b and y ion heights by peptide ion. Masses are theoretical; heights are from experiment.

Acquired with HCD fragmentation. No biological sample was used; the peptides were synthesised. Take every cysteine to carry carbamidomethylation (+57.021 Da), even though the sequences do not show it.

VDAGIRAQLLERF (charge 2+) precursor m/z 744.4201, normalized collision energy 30
(166.086, 2) [y1]
(215.103, 2) [b2]
(322.187, 4) [y2]
(343.161, 1) [b4]
(451.230, 1) [y3]
(612.346, 1) [b6]
(637.372, 100) [y11++]
(661.881, 6) [b12++]
(805.457, 1) [y6]
(811.442, 1) [b8]
(876.494, 3) [y7]
(924.526, 1) [b9]
(1037.610, 2) [b10]
(1166.653, 3) [b11]

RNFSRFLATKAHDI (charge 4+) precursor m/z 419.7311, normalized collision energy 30
(132.102, 25) [y1]
(247.129, 11) [y2]
(271.151, 8) [b2]
(331.180, 25) [b5++]
(342.687, 3) [y6++]
(384.188, 13) [y3]
(404.714, 33) [b6++]
(420.235, 26) [y11+++]
(455.225, 21) [y4]
(461.256, 48) [b7++]
(477.265, 100) [b12+++]
(496.775, 44) [b8++]
(515.608, 68) [b13+++]
(547.299, 15) [b9++]
(583.320, 14) [y5]
(611.346, 15) [b10++]
(646.865, 11) [b11++]
(684.367, 7) [y6]
(755.405, 4) [y7]

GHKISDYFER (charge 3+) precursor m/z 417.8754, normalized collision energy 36
(175.119, 63) [y1]
(195.088, 60) [b2]
(226.119, 8) [y3++]
(262.153, 4) [b5++]
(304.162, 50) [y2]
(307.650, 1) [y4++]
(319.666, 2) [b6++]
(323.183, 14) [b3]
(436.267, 11) [b4]
(451.230, 100) [y3]
(523.299, 6) [b5]
(614.293, 45) [y4]
(638.326, 4) [b6]
(729.320, 13) [y5]
(801.389, 1) [b7]
(816.352, 12) [y6]
(929.436, 4) [y7]

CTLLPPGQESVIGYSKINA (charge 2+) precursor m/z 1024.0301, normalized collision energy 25
(262.086, 14) [b2]
(317.182, 2) [y3]
(375.170, 75) [b3]
(488.254, 23) [b4]
(532.309, 5) [y5]
(585.307, 2) [b5]
(752.394, 6) [y7]
(780.407, 97) [y15++]
(836.949, 5) [y16++]
(865.478, 4) [y8]
(979.506, 10) [b18++]
(996.482, 4) [b9]
(1180.621, 2) [y11]
(1365.701, 5) [y13]
(1462.754, 11) [y14]
(1559.806, 100) [y15]
(1672.891, 4) [y16]

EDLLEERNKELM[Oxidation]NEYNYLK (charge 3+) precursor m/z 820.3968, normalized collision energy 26
(147.113, 100) [y1]
(245.077, 64) [b2]
(260.197, 43) [y2]
(358.161, 64) [b3]
(423.260, 23) [y3]
(471.245, 13) [b4]
(537.303, 14) [y4]
(600.288, 21) [b5]
(602.289, 11) [y9++]
(628.810, 59) [b10++]
(685.352, 33) [b11++]
(700.366, 45) [y5]
(758.869, 15) [b12++]
(815.891, 12) [b13++]
(829.409, 27) [y6]
(865.930, 24) [y13++]
(880.412, 17) [b14++]
(930.451, 41) [y14++]
(943.452, 57) [y7]
(961.944, 10) [b15++]
(994.973, 83) [y15++]
(999.474, 17) [b8]
(1018.965, 94) [b16++]
(1051.515, 80) [y16++]
(1090.487, 31) [y8]
(1100.497, 90) [b17++]
(1108.057, 23) [y17++]
(1127.569, 22) [b9]
(1157.039, 39) [b18++]
(1165.570, 9) [y18++]
(1203.571, 28) [y9]
(1332.614, 15) [y10]

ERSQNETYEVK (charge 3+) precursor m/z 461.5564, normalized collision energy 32
(147.113, 88) [y1]
(246.181, 90) [y2]
(375.224, 30) [y3]
(501.242, 73) [b4]
(538.287, 100) [y4]
(615.284, 72) [b5]
(639.335, 98) [y5]
(744.327, 17) [b6]

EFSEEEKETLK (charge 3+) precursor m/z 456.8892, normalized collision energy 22
(147.113, 2) [y1]
(260.197, 1) [y2]
(277.118, 1) [b2]
(309.695, 2) [y5++]
(361.245, 1) [y3]
(374.216, 4) [y6++]
(438.737, 14) [y7++]
(490.287, 2) [y4]
(503.259, 21) [y8++]
(546.775, 100) [y9++]
(618.382, 1) [y5]
(620.309, 4) [y10++]
(747.425, 1) [y6]
(876.467, 1) [y7]

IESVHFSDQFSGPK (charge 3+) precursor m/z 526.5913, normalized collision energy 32
(147.113, 3) [y1]
(243.134, 20) [b2]
(244.166, 11) [y2]
(283.650, 1) [b5++]
(301.187, 15) [y3]
(330.166, 1) [b3]
(388.219, 14) [y4]
(535.287, 11) [y5]
(575.270, 100) [y10++]
(624.804, 8) [y11++]
(639.293, 1) [b11++]
(663.346, 14) [y6]
(668.320, 39) [y12++]
(732.841, 66) [y13++]
(778.373, 11) [y7]
(865.405, 56) [y8]
(915.421, 2) [b8]
(1012.473, 65) [y9]
(1043.479, 1) [b9]
(1149.532, 14) [y10]

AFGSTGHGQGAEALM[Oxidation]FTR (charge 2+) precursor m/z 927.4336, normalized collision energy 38
(175.119, 100) [y1]
(219.113, 81) [b2]
(276.134, 44) [b3]
(276.167, 37) [y2]
(423.235, 70) [y3]
(521.235, 6) [b6]
(550.741, 6) [b12++]
(570.270, 21) [y4]
(570.279, 21) [y10++]
(658.294, 68) [b7]
(667.320, 38) [y12++]
(683.354, 7) [y5]
(695.830, 7) [y13++]
(715.316, 43) [b8]
(754.392, 19) [y6]
(818.381, 7) [y16++]
(843.374, 33) [b9]
(900.396, 11) [b10]
(954.471, 7) [y8]
(971.433, 21) [b11]
(1011.493, 49) [y9]
(1100.476, 23) [b12]
(1139.551, 12) [y10]
(1171.513, 36) [b13]
(1196.573, 69) [y11]

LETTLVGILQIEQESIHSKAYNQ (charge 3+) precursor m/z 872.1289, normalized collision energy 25
(147.076, 4) [y1]
(243.134, 47) [b2]
(261.119, 16) [y2]
(344.182, 13) [b3]
(424.183, 7) [y3]
(445.229, 15) [b4]
(495.220, 4) [y4]
(524.265, 2) [y9++]
(558.313, 18) [b5]
(588.786, 1) [y10++]
(623.315, 6) [y5]
(652.815, 2) [y11++]
(657.382, 9) [b6]
(710.347, 13) [y6]
(714.403, 4) [b7]
(717.336, 5) [y12++]
(773.878, 8) [y13++]
(827.487, 4) [b8]
(837.908, 16) [y14++]
(847.406, 17) [y7]
(894.450, 35) [y15++]
(940.571, 1) [b9]
(950.992, 13) [y16++]
(960.490, 4) [y8]
(979.503, 100) [y17++]
(1029.037, 63) [y18++]
(1047.522, 8) [y9]
(1068.630, 1) [b10]
(1085.579, 17) [y19++]
(1136.103, 11) [y20++]
(1176.564, 5) [y10]
(1186.626, 21) [y21++]
(1251.148, 2) [y22++]
(1304.623, 5) [y11]
(1433.666, 11) [y12]
(1546.750, 7) [y13]
(1674.808, 2) [y14]
(1787.892, 2) [y15]
(1957.998, 1) [y17]

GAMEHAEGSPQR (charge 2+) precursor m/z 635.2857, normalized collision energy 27
(129.066, 1) [b2]
(175.119, 12) [y1]
(260.106, 13) [b3]
(303.178, 2) [y2]
(389.149, 9) [b4]
(400.230, 27) [y3]
(441.215, 93) [y8++]
(487.262, 11) [y4]
(505.736, 30) [y9++]
(526.208, 48) [b5]
(544.284, 51) [y5]
(571.256, 52) [y10++]
(597.245, 42) [b6]
(606.775, 10) [y11++]
(673.326, 65) [y6]
(726.288, 30) [b7]
(744.363, 100) [y7]
(783.309, 7) [b8]
(870.341, 17) [b9]
(881.422, 55) [y8]
(1010.465, 16) [y9]
(1095.452, 7) [b11]
(1141.505, 3) [y10]